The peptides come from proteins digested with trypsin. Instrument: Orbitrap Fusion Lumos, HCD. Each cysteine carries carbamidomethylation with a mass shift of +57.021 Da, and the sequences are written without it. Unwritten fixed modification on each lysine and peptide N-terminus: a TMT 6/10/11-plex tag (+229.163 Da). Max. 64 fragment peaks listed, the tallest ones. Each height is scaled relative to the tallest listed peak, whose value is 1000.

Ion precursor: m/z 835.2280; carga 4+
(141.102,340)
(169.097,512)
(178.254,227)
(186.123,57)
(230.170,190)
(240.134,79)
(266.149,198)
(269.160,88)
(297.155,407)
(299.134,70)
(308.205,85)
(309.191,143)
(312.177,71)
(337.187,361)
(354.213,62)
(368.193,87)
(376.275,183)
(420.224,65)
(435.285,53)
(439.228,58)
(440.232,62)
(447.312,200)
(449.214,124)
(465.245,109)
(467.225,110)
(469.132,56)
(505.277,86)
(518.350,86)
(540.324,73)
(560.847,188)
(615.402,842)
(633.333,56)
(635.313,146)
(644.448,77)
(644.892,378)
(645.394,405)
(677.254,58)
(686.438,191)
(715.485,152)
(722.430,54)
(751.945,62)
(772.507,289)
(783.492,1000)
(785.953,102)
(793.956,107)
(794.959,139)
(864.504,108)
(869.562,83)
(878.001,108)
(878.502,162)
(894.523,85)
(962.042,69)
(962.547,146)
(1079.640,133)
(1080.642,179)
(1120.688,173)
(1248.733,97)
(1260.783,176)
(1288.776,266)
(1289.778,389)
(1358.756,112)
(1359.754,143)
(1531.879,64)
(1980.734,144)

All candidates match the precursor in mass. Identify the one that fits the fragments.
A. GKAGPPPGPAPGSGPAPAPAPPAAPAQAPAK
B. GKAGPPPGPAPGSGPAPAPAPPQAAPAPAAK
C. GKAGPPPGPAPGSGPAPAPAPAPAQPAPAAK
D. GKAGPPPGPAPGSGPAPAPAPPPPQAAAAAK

GKAGPPPGPAPGSGPAPAPAPAPAQPAPAAK, option C.

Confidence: 99%
Peak identities:
141.102,internal PA-28
169.097,internal PA
230.170,tag ion
240.134,internal APA
266.149,internal PAP
297.155,internal PAQ
299.134,internal PGSG
308.205,y4^2+
337.187,internal PAPA
368.193,internal APAQ
376.275,y1
420.224,internal PPGPA
435.285,b5^2+
447.312,y2
465.245,internal PAPAQ
467.225,internal PAPGSG
505.277,internal PAPAPA
518.350,y3
540.324,y9^2+
560.847,b8^2+
615.402,y4
644.448,b2
644.892,b10^2+
645.394,b10^2+ 13C
686.438,y5
715.485,b3
772.507,b4
783.492,y6
793.956,b14^2+
869.562,b5
878.001,b16^2+
878.502,b16^2+ 13C
894.523,y7-17
962.042,b18^2+
962.547,b18^2+ 13C
1079.640,y9
1120.688,b8
1260.783,a10
1288.776,b10
1289.778,b10 13C